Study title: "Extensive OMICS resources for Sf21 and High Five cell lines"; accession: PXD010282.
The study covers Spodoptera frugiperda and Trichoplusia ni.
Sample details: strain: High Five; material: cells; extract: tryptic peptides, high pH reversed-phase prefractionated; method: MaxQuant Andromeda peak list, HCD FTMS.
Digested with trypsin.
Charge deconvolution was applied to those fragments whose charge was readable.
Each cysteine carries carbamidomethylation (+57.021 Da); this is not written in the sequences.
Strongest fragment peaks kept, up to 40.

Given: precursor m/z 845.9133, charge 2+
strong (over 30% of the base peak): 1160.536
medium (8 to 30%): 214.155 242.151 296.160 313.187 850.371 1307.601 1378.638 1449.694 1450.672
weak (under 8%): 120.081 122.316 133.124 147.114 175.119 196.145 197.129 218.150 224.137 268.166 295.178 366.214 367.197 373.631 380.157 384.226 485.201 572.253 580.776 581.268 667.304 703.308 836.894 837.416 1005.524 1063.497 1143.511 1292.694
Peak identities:
ion	m/z
F immonium	120.081
y1	175.119
a2	214.155
b2-H2O	224.137
b2	242.151
b3-H2O	295.178
b3-NH3	296.160
b3	313.187
b4-H2O	366.214
b4-NH3	367.197
b4	384.226
y4	572.253
y9^2+	580.776
y5	703.308
prec-H2O^2+	836.894
prec-NH3^2+	837.416
y6	850.371
y8	1063.497
y9-NH3	1143.511
y9	1160.536
y10	1307.601
y11	1378.638
y12	1449.694
First choice: QLAAFPNVFMHMER (99%)
Mods: none; Calculated mass: 1689.8120 Da; Mass error: +0.1 ppm; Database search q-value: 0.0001; Observed mass: 1689.812 Da